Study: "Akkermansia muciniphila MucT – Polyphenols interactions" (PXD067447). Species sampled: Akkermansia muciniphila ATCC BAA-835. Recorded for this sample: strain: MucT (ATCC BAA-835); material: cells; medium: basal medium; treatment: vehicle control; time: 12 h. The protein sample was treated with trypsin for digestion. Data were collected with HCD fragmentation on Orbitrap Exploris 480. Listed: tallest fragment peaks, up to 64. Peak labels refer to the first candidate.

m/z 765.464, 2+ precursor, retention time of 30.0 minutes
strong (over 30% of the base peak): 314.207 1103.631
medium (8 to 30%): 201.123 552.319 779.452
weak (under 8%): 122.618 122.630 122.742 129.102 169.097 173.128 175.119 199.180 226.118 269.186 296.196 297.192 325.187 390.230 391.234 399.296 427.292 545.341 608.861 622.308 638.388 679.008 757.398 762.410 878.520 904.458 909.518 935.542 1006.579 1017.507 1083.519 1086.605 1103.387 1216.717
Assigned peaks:
175.119 y1 +R
545.341 y5
779.452 y7 +PH
390.230 y7²⁺
878.520 y8 +V
935.542 y9 +G
1006.579 y10 +A
1103.631 y11 +P
552.319 y11²⁺
1216.717 y12 +I
608.861 y12²⁺
201.123 b2 +SL
314.207 b3 +L
427.292 b4 +I
1086.605 y11-NH3
296.196 b3-H2O
173.128 a2
399.296 a4
169.097 PA internal
226.118 PAG internal
325.187 PAGV internal
Assignment: SLLIPAGVPHSVIAR
Conf.: 0.99
Bonds covered: 9 of 14; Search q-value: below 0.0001; Protein match: Cupin 2 conserved barrel domain protein (Amuc_0914, B2UQL1); Protein positions: 84-98; Organism: Akkermansia muciniphila